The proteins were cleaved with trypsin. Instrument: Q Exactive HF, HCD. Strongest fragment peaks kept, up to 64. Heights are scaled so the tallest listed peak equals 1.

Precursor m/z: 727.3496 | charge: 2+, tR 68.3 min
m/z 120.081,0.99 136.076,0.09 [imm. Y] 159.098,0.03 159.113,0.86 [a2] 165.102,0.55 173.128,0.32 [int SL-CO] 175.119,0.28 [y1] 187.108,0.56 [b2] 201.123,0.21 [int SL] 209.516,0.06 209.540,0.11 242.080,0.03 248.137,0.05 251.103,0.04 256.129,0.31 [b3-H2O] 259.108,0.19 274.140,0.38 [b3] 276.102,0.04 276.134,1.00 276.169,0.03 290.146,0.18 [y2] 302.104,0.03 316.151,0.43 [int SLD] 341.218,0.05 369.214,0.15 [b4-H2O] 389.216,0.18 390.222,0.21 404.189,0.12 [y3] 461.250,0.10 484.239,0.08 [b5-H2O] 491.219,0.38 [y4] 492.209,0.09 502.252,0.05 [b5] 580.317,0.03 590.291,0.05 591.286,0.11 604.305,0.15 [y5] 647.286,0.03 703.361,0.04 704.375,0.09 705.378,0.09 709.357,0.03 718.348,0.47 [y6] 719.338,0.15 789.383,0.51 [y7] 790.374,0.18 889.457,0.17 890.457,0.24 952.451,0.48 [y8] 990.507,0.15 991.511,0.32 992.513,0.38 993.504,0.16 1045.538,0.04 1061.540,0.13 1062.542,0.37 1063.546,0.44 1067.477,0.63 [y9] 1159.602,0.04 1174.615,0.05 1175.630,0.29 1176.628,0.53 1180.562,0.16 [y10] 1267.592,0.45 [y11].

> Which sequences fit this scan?
1) SVSLDYANLSNDR, 0.99

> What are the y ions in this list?
y1, y2, y3, y4, y5, y6, y7, y8, y9, y10 and y11.